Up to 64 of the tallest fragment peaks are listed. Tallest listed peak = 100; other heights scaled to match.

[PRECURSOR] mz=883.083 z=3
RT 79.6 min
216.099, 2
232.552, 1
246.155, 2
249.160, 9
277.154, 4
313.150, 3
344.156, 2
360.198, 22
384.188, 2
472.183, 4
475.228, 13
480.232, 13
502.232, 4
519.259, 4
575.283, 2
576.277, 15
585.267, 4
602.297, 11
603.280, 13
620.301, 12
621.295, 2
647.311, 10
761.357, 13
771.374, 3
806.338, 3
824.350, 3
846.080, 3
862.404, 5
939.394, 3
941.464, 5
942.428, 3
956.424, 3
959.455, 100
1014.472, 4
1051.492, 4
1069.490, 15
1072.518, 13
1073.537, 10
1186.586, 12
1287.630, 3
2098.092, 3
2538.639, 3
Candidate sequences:
#1 YLGNATPAENGGNTTNLPTNATN[Deamidated]NAR	favoured, 80%
#2 YLGNATPAENGGNTTNLPTNATNN[Deamidated]AR	outside chance, 20%
Same sequence; the site is what is uncertain.
Measured neutral mass: 2646.227 Da
Annotated peaks (top candidate):
246.16 → y2
360.20 → y3
475.23 → y4
576.28 → y5
647.31 → y6
761.36 → y7
862.40 → y8
959.46 → y9
480.23 → y9^2
1072.52 → y10
1186.59 → y11
1287.63 → y12
1014.47 → y20^2
277.15 → b2
519.26 → b5
620.30 → b6
942.43 → y9-NH3
502.23 → b5-NH3
602.30 → b6-H2O
603.28 → b6-NH3
771.37 → b8-NH3
249.16 → a2
216.10 → internal NT
313.15 → internal PTN
344.16 → internal GNAT
384.19 → internal NATP

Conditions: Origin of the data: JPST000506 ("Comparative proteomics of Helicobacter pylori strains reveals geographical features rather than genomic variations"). Sample details: organism: Helicobacter pylori. Cleavage enzyme: trypsin.